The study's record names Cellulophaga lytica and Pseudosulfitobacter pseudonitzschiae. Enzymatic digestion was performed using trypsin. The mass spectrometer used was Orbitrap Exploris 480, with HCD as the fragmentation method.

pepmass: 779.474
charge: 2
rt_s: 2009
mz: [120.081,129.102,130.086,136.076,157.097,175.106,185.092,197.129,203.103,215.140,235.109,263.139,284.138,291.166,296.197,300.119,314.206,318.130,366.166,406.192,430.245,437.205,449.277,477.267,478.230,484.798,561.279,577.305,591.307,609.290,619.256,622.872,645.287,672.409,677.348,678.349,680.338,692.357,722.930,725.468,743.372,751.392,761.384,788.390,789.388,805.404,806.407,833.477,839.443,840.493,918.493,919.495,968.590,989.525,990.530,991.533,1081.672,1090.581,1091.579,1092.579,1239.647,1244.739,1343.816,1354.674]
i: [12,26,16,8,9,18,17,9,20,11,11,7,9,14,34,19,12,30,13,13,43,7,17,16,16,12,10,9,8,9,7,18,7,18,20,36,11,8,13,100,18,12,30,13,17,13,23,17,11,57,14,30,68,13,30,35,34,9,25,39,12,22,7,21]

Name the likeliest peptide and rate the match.
LTVYIKDPIINIR (confident, 99%)

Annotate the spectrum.
* 725.468 = y6
* 840.493 = y7
* 968.590 = y8
* 484.798 = y8++
* 1081.672 = y9
* 1244.739 = y10
* 622.872 = y10++
* 1343.816 = y11
* 672.409 = y11++
* 722.930 = y12++
* 215.140 = b2
* 314.206 = b3
* 477.267 = b4
* 833.477 = b7
* 197.129 = b2-H2O
* 296.197 = b3-H2O
* 449.277 = a4
* 136.076 = Imm-Y
Apparently also in the isolation window: TTDFTALQSLADSGK/2 at m/z 777.89, with b2 203.103, y3 291.166, b3 318.130, y4 406.192, y7 677.348, y8 805.404, y9 918.493, y10 989.525, y11 1090.581